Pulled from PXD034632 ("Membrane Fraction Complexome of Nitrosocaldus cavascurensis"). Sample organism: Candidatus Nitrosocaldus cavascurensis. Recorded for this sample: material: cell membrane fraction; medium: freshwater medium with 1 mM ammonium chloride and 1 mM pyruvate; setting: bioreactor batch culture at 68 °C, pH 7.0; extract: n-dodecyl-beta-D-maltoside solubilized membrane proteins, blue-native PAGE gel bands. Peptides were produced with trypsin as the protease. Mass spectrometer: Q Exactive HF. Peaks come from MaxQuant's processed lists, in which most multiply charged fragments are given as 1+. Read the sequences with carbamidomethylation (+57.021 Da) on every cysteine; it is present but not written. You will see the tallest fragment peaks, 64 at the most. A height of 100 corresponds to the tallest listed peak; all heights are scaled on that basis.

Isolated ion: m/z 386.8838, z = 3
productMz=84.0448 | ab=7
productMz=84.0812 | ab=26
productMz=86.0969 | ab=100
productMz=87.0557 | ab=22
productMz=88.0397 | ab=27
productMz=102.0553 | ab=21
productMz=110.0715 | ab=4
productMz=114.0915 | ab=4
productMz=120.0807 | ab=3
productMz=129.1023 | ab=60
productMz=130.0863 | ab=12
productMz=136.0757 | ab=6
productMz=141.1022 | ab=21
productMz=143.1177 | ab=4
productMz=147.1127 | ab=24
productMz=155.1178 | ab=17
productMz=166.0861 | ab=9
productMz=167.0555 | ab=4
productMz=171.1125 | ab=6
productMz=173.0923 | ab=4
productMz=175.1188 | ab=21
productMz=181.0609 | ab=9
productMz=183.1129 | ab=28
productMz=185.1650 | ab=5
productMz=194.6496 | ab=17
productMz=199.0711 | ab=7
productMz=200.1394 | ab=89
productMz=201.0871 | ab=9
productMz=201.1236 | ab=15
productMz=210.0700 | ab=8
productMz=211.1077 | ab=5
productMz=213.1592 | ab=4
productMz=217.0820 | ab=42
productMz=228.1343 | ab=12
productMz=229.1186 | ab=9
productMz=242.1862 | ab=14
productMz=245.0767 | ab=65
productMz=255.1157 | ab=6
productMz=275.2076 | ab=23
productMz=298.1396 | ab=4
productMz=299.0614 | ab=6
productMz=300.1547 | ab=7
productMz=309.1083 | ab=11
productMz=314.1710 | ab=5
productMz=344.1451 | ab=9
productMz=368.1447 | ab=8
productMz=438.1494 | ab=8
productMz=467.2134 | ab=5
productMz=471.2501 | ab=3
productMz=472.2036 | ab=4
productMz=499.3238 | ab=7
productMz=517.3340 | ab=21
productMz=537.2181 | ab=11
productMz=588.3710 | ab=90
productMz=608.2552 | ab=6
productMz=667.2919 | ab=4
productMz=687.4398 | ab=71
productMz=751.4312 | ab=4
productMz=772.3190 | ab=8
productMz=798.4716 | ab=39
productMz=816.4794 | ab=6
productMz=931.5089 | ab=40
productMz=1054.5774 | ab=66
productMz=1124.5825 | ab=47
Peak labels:
147.1127 → y1+
275.2076 → y2+
194.6496 → y3++
517.3340 → y4+
588.3710 → y5+
687.4398 → y6+
816.4794 → y7+
931.5089 → y8+
228.1343 → b2+
472.2036 → b4+
129.1023 → y1-H2O+
130.0863 → y1-NH3+
499.3238 → y4-H2O+
798.4716 → y7-H2O+
211.1077 → b2-NH3+
87.0557 → a1+
200.1394 → a2+
143.1177 → int. VA-CO
171.1125 → int. VA
173.0923 → int. AE-CO
201.0871 → int. AE
201.1236 → int. ID-CO
217.0820 → int. DE-CO
229.1186 → int. ID
242.1862 → int. LK
245.0767 → int. DE
300.1547 → int. EVA
314.1710 → int. AEL
344.1451 → int. DEV
84.0448 → imm(E-H2O)
84.0812 → imm(K-NH3)
86.0969 → imm(L/I)
88.0397 → imm(D)
102.0553 → imm(E)
Assignment: NIDEVAELKK [near certain, 99%]
Mods: none | Formula: C50H87N13O18 | Calculated mass: 1157.6292 Da | Precursor error: +0.3 ppm | Explained intensity: 72% | Bonds covered: 8 of 9 | Protein's organism: Candidatus Nitrosocaldus | Observed mass: 1157.630 Da